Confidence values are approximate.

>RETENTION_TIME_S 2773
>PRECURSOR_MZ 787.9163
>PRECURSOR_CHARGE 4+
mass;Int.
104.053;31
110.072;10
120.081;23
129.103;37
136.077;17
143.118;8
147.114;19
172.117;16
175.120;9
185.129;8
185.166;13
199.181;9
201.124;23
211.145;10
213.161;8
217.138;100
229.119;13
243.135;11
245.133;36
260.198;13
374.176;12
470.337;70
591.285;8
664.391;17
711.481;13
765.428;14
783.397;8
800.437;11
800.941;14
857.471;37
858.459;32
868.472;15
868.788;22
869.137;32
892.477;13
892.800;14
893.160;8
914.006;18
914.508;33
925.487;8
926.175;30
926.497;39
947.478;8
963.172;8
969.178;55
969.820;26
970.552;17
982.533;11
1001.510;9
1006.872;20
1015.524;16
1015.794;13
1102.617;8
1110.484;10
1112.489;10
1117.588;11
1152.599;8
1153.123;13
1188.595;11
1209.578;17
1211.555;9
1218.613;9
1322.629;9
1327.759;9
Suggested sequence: MLETAGEIADGVLINASNPKDFEAAVPLIK with a sodium ion in place of a proton (+21.982 Da); the site is not settled (0.90)
Source protein: 5,10-methylenetetrahydromethanopterin reductase (mer, Q6M159)
Protein's organism: Methanococcus maripaludis
Measured neutral mass: 3147.636 Da
Fragment assignments: imm M 104.053; imm F 120.081; y(1)-H2O 129.103; y(1) 147.114; internal IA 185.129; internal VL-CO 185.166; internal PL 211.145; internal VL 213.161; a(2) 217.138; internal LE 243.135; b(2) 245.133; y(2) 260.198; b(3) 374.176; y(4) 470.337; y(12) 2+ 664.391; y(7) 711.481; precursor-H2O 4+ 783.397; y(15) 2+ 800.437; y(15) 2+ iso1 800.941; y(16) 2+ 857.471; y(25) 3+ 868.472; y(17) 2+ 914.006; y(17) 2+ iso1 914.508; y(18) 2+ 970.552; y(10) 1102.617; b(11) 1110.484; y(22) 2+ 1152.599; b(13) 1322.629; y(12) 1327.759

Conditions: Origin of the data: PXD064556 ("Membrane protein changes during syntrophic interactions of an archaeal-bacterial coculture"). The study covers Nitratidesulfovibrio vulgaris str. Hildenborough and Methanococcus maripaludis S2. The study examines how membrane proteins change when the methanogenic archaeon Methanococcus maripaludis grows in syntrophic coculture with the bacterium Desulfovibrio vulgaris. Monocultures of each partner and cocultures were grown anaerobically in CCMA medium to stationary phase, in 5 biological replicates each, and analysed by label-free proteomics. Digestion of the proteins employed trypsin. Mass spectrometer Orbitrap Exploris 480, fragmentation HCD.